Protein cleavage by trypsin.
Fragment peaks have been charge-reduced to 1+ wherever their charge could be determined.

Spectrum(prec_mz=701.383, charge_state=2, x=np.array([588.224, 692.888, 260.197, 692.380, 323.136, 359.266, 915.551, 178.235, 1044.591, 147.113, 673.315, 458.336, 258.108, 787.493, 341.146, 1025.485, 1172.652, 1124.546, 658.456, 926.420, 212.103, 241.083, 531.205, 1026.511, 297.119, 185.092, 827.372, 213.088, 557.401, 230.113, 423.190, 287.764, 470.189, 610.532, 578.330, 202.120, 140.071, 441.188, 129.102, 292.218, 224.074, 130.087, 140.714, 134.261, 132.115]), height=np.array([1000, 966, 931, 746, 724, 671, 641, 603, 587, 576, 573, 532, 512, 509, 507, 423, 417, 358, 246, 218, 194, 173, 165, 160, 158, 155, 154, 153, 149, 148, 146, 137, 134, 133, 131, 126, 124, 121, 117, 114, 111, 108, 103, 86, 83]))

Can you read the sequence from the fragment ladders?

In neutral form, the 2+ precursor at m/z 701.383 has a mass of 1400.751 Da.

y ladder from the C-terminus, baseline water + proton = 19.018:
y1 147.113: +128.095 = K
y2 260.197: +113.084 = L/I
y3 359.266: +99.069 = V
y4 458.336: +99.070 = V
y5 557.401: +99.065 = V
y6 658.456: +101.055 = T
y7 787.493: +129.037 = E
y8 915.551: +128.058 = Q
y9 1044.591: +129.040 = E
y10 1172.652: +128.061 = Q
Remaining mass between the last y ion and MH+: 229.11 = a gap (could be Q + T, in either order)

From these steps alone: [gap 229.11]QEQETVVVLK. L is written for L/I.

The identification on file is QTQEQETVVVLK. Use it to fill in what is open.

Gap 229.11 -> QT (229.106)
Its calculated mass is 1400.751 Da, and the precursor gives 1400.751.

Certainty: firm, 99%
What each peak is: {"p-H2O++ isotope": 692.888, "y2+": 260.197, "p-H2O++": 692.380, "y3+": 359.266, "y8+": 915.551, "y9+": 1044.591, "y1+": 147.113, "y4+": 458.336, "int. QE": 258.108, "y7+": 787.493, "b3-NH3+": 341.146, "b9-H2O+": 1025.485, "y10+": 1172.652, "y6+": 658.456, "b8-H2O+": 926.420, "b2-H2O+": 212.103, "b2-NH3+": 213.088, "y5+": 557.401, "b2+": 230.113, "b4-NH3+": 470.189, "a2+": 202.120, "y1-H2O+": 129.102, "y1-NH3+": 130.087}